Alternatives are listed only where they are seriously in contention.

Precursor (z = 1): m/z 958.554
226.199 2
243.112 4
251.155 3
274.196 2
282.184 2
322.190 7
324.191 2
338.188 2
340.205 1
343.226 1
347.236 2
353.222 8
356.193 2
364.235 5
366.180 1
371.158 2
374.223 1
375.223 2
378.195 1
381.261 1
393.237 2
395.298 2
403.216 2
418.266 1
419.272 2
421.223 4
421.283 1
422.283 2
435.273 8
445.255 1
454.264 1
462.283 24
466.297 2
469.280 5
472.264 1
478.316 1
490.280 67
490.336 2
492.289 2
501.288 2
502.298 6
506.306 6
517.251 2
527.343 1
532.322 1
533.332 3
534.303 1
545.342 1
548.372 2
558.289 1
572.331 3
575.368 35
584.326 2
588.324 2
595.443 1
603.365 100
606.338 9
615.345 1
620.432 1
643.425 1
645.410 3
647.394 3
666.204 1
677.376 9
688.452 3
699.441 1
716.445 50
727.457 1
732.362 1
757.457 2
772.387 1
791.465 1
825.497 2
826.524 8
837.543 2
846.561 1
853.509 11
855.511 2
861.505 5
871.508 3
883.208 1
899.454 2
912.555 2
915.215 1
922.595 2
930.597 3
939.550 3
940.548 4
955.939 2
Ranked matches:
- PAIAHLIHS | 99%
Mods: none; Chemical formula: C44H71N13O11; Share of listed intensity explained: 74%; Bond coverage: 7 of 8; From protein: Probable serine carboxypeptidase CPVL (CPVL, Q9H3G5); Protein's organism: Homo sapiens; Order not fixed by the main ion series: A2-I3
Matched peaks:
y2 243.112
y3 356.193
y4 469.280
y5 606.338
y6 677.376
y8 861.505
b3 282.184
b4 353.222
b5 490.280
b6 603.365
b7 716.445
b8 853.509
y3-H2O 338.188
y5-H2O 588.324
b5-H2O 472.264
a5 462.283
a6 575.368
a7 688.452
precursor-H2O 940.548
int. HL 251.155
int. IAH 322.190
int. HLI 364.235
int. IAHL 435.273

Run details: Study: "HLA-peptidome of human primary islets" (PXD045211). Sample origin: Homo sapiens. Experimental condition: material: pancreatic islets; clinical group: non-diabetic donor; treatment: none (untreated); extract: HLA class I-bound peptides (W6/32 immunoprecipitation). The analysis was done without digesting the sample with a protease. Measurements were performed with timsTOF SCP as the instrument.